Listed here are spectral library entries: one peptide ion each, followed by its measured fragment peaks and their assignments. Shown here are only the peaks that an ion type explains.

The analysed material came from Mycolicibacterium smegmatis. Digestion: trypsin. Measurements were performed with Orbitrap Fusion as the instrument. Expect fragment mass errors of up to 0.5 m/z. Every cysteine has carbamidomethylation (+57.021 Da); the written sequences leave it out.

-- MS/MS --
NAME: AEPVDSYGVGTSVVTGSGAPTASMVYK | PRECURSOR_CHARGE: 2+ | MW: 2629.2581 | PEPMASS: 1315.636
129.1[0.291] "y1-H2O+",
147.2[0.161] "y1+",
201.1[0.270] "b2+",
298.2[0.230] "b3+",
310.2[0.447] "y2+",
409.2[0.242] "y3+",
494.2[0.213] "b5-H2O+",
599.4[0.169] "b6+",
627.3[0.288] "y5+",
744.4[0.156] "b7-H2O+",
762.4[0.169] "b7+",
819.4[0.254] "b8+",
896.5[1.000] "y8+",
897.4[0.299] "y8+ 13C",
900.4[0.156] "b9-H2O+",
1024.5[0.217] "y10+",
1111.6[0.187] "y11+",
1168.6[0.384] "y12+",
1269.6[0.491] "y13+",
1270.6[0.179] "y13+ 13C",
1368.6[0.186] "y14+"
Confidence: very high, 99%

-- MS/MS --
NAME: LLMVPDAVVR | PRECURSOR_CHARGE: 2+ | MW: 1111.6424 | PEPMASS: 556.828
175.1[0.183] "y1+",
199.2[0.427] "a2+",
227.2[0.704] "b2+",
257.2[0.045] "y2-NH3+",
328.8[0.201] "y6++",
355.2[0.032] "y3-H2O+",
358.2[0.146] "b3+",
378.2[0.032] "y7++",
429.2[0.030] "a4+",
444.3[0.405] "y4+",
445.3[0.051] "y4+ 13C",
457.2[0.025] "b4+",
542.4[0.030] "y5-NH3+",
656.4[1.000] "y6+",
657.3[0.182] "y6+ 13C",
755.4[0.204] "y7+",
756.3[0.049] "y7+ 13C",
886.5[0.449] "y8+",
887.5[0.128] "y8+ 13C",
999.5[0.043] "y9+",
1000.5[0.022] "y9+ 13C"
Confidence: very high, 99%

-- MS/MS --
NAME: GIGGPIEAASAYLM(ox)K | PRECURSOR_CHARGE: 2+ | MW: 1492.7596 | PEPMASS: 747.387
129.2[0.149] "y1-H2O+",
143.1[1.000] "a2+",
147.2[0.146] "y1+",
171.2[0.219] "b2+",
228.1[0.160] "b3+",
285.2[0.187] "b4+",
294.2[0.602] "y2+",
382.3[0.191] "b5+",
407.3[0.388] "y3+",
467.3[0.105] "a6+",
570.3[0.280] "y4+",
605.4[0.166] "y11++",
641.3[0.095] "y5+",
728.4[0.234] "y6+",
729.4[0.110] "y6+ 13C",
799.4[0.280] "y7+",
800.4[0.105] "y7+ 13C",
870.5[0.630] "y8+",
871.4[0.240] "y8+ 13C",
981.5[0.162] "y9-H2O+",
999.6[0.763] "y9+",
1000.5[0.150] "y9+ 13C",
1209.7[0.120] "y11+"
Confidence: very high, 99%